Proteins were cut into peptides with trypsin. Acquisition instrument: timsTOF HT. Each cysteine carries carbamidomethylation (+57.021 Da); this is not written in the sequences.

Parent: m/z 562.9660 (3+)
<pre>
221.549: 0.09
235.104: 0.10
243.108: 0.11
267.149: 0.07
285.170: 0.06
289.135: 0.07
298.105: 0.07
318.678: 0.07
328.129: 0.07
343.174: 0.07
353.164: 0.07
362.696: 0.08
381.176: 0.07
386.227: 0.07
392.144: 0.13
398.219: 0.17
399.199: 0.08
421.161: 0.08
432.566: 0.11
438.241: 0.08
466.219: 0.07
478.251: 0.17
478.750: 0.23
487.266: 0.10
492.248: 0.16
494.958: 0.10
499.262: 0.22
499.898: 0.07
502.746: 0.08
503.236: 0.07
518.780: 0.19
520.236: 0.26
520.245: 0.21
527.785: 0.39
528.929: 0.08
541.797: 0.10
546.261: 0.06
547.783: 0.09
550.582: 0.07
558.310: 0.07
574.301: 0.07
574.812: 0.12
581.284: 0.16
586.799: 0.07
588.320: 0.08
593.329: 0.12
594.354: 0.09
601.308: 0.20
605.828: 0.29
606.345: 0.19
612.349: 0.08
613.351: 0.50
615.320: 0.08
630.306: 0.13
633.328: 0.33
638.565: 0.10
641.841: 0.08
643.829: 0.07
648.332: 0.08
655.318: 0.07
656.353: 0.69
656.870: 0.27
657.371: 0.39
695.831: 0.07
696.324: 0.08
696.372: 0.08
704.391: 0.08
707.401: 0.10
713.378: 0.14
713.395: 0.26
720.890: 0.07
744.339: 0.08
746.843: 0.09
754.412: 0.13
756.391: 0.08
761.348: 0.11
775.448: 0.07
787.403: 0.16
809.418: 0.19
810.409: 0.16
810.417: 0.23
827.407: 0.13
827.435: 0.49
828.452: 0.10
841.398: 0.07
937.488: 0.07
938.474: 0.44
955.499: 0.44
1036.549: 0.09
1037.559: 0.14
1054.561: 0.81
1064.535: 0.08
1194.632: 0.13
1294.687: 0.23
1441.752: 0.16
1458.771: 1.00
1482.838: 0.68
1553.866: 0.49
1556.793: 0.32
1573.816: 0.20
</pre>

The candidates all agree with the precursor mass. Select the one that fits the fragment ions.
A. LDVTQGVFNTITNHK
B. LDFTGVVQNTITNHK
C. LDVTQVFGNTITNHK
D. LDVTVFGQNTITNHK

B, namely LDFTGVVQNTITNHK.

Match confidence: firm, 99%
Peaks accounted for:
- y13, 1458.77
- y9, 1054.56
- y12++, 656.35
- y7, 827.44
- y8, 955.50
- y8-NH3, 938.47
- y9++, 527.79
- b6, 633.33
- y14-NH3, 1556.79
- y11++, 605.83
- y6, 713.40
- y12-NH3, 1294.69
- y4, 499.26
- y14, 1573.82
- y9-H2O++, 518.78
- y7-H2O, 809.42
- y8++, 478.25
- y3, 398.22
- y14++, 787.40
- y7-NH3, 810.41
- y13-NH3, 1441.75
- int QN, 243.11
- y9-H2O, 1036.55
- y5, 612.35
- b6-H2O, 615.32
- y6-NH3, 696.37
- y8-H2O, 937.49
- y13-H2O++, 720.89
- y2-NH3, 267.15